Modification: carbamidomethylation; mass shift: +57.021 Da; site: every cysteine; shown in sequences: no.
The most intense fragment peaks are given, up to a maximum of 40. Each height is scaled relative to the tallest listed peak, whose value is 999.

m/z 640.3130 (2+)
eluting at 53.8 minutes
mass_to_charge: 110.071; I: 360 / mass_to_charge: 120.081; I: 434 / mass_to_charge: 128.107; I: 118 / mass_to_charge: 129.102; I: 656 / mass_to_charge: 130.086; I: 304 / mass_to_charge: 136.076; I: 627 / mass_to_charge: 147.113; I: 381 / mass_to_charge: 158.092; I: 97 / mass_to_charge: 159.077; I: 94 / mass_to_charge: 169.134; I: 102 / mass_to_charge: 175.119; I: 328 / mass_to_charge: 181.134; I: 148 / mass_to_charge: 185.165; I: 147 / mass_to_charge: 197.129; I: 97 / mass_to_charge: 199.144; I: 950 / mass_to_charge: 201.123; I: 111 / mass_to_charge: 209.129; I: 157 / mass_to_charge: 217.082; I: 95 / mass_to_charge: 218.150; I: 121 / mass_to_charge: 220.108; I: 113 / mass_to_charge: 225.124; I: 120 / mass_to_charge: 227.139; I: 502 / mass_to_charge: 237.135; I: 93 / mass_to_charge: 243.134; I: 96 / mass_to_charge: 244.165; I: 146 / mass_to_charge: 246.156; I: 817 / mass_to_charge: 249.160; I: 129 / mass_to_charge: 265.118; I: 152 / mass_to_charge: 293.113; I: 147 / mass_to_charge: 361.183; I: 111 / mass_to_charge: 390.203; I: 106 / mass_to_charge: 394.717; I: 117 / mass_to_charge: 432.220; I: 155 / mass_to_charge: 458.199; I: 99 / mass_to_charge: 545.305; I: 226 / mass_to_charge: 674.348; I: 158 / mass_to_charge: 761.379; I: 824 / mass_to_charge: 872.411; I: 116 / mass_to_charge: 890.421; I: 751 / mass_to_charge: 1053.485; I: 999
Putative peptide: (ac)-ALYESELADAR (confidence 99%)
Theoretical neutral mass: 1278.6092 Da
Precursor mass error: +1.8 ppm
Explained intensity: 67%
Cleavages seen: 9 of 10
From protein: Lamin-B2 (LMNB2, Q03252)
Position in protein: 94-104
Order not shown by the fragments: A1-L2
Peak identities: 136.076 Imm-Y, 158.092 y1-NH3, 175.119 y1, 199.144 a2, 209.129 b2-H2O, 217.082 int ES, 225.124 int EL-H2O, 227.139 b2, 243.134 int EL, 246.156 y2, 265.118 int YE-CO, 293.113 int YE, 361.183 y3, 390.203 b3, 432.220 y4, 545.305 y5, 674.348 y6, 761.379 y7, 872.411 y8-H2O, 890.421 y8, 1053.485 y9

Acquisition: Species of origin: Homo sapiens. Sample conditions: clinical group: histologically normal; time: adult; material: testis; extract: SDS-PAGE gel protein fractionation; method: gel fractionation, LTQ Orbitrap Elite; fraction: 11. Peptides were generated by digestion with trypsin. Fragmentation: HCD.